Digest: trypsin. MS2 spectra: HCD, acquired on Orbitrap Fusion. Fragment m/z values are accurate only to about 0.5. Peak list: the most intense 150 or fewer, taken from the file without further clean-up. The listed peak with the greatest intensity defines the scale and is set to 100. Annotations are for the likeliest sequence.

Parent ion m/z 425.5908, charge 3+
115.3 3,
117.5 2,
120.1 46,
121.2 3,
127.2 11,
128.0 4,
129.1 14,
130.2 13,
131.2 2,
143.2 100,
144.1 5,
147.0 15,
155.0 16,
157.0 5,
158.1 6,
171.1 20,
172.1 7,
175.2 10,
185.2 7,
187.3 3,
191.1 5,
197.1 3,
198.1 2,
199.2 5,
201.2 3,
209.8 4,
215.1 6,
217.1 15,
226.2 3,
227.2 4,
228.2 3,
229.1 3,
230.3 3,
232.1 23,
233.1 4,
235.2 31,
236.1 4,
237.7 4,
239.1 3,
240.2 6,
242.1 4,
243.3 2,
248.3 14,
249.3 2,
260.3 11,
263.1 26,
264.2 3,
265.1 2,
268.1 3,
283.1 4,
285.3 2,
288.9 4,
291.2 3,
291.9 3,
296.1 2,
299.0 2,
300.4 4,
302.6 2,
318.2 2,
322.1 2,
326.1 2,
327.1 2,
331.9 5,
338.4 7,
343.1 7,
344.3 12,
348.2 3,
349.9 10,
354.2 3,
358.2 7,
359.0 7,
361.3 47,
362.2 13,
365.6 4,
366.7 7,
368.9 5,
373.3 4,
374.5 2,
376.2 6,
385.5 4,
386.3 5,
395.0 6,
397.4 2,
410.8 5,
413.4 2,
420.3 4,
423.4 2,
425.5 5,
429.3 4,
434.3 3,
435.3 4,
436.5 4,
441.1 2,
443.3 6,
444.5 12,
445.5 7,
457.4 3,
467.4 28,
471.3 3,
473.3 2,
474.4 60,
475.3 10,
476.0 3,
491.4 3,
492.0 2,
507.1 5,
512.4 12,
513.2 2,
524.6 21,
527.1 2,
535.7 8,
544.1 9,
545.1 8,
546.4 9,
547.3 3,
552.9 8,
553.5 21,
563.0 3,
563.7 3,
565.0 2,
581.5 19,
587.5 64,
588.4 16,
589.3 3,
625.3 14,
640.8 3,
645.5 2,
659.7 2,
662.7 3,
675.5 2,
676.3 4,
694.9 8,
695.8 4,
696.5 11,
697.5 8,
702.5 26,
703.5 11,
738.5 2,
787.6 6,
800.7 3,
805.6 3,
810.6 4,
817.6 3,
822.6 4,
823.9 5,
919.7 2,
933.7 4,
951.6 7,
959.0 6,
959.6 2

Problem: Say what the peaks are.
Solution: a(2)+ (143.2), y(9)++ (524.6), b(2)+ (171.1), y(5)+ or b(6)+ (581.5), y(1)+ (147.0), y(1)-H2O+ (129.1), y(4)+ (444.5), y(2)+ (260.3), y(10)++ (552.9), y(7)+ (822.6), y(3)+ (373.3)

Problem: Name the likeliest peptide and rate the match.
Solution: GIGPQQIHALLK, confident

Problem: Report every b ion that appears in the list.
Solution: b2.

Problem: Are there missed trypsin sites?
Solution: No missed sites.